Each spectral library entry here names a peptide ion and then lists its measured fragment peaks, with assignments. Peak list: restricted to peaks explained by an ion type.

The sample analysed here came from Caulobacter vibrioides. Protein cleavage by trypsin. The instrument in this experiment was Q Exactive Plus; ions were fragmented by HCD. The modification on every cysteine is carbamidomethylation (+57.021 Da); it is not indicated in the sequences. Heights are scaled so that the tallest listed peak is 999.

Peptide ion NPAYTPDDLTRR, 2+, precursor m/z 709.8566
112.087 117 imm(R-NH3)
136.076 541 imm(Y)
175.119 887 y1
212.103 905 b2
265.130 162 b3-H2O
266.113 188 b3-NH3
283.140 462 b3
446.204 136 b4
545.354 243 y4
652.831 497 y11 2+
660.373 393 y5
700.852 180 prec-H2O 2+
701.344 999 prec-NH3 2+
872.457 248 y7
ID confidence: 0.99

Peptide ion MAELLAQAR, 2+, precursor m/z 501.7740
84.045 89 imm(E-H2O)
86.097 999 imm(L/I)
101.072 93 imm(Q)
102.055 119 imm(E)
104.053 536 imm(M)
112.087 21 imm(R-NH3)
173.092 26 internal AE-CO
175.090 599 a2
175.119 180 y1
200.103 52 internal AQ
201.087 115 internal AE
203.085 546 b2
215.139 60 internal EL-CO
229.130 42 y2-NH3
243.133 41 internal EL
246.157 93 y2
314.171 81 internal AEL
332.127 348 b3
374.216 83 y3
445.253 411 y4
558.336 511 y5
671.419 332 y6
782.449 46 y7-H2O
800.461 388 y7
871.499 216 y8
ID confidence: 0.99

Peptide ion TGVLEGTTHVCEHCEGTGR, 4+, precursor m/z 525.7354
157.097 146 internal GV
159.077 999 b2
175.119 319 y1
185.164 459 internal VL-CO
209.140 298 internal HV-CO
213.160 86 internal VL
215.139 709 internal LE-CO
232.140 97 y2
237.135 249 internal HV
243.134 425 internal LE
258.145 607 b3
333.186 97 y3
338.182 124 internal THV
390.210 592 y4
408.675 116 y7 2+
447.853 275 y11 3+
448.186 333 y11 3+ M+1
481.535 129 y12 3+
519.253 381 y5
534.224 346 y14 3+
553.210 438 y9 2+
577.234 339 y15 3+
602.744 544 y10 2+
614.936 333 y16 3+
615.268 425 y16 3+ M+1
671.273 576 y11 2+
679.280 680 y6
721.795 303 y12 2+
791.817 87 y14-H2O 2+
792.328 113 y14-NH3 2+
800.830 709 y14 2+
816.341 373 y7
856.349 308 y15-H2O 2+
865.357 610 y15 2+
921.894 144 y16 2+
945.381 99 y8
1105.410 624 y9
1204.487 295 y10
ID confidence: 0.99

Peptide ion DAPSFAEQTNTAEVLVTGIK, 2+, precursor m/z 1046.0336
147.113 220 y1
157.097 153 internal PS-CO
167.081 522 internal PS-H2O
185.092 515 internal PS
187.071 96 b2
219.113 93 internal FA
258.108 88 internal EQ
284.123 154 b3
314.149 657 internal PSF-H2O
317.218 369 y3
329.145 84 internal AEQ
332.160 370 internal PSF
348.154 107 internal FAE
353.145 427 b4-H2O
371.156 183 b4
403.199 448 internal APSF
418.266 999 y4
490.229 89 a5
500.214 478 b5-H2O
517.334 471 y5
518.223 170 b5
532.240 547 internal PSFAE
571.253 84 b6-H2O
589.261 260 b6
630.418 598 y6
660.298 250 internal PSFAEQ
718.301 163 b7
729.486 301 y7
846.360 85 b8
858.528 275 y8
929.566 398 y9
943.992 104 y18-H2O 2+
944.493 328 y18-NH3 2+
953.000 493 y18 2+
1030.614 340 y10
1144.658 623 y11
1227.688 85 y12-H2O
1228.671 116 y12-NH3
1245.705 940 y12
1355.745 107 y13-H2O
1356.738 308 y13-NH3
1373.763 640 y13
1485.791 165 y14-NH3
1502.803 795 y14
1555.827 89 y15-H2O
1556.827 147 y15-NH3
1573.842 758 y15
1720.912 163 y16
1807.943 128 y17
ID confidence: 0.99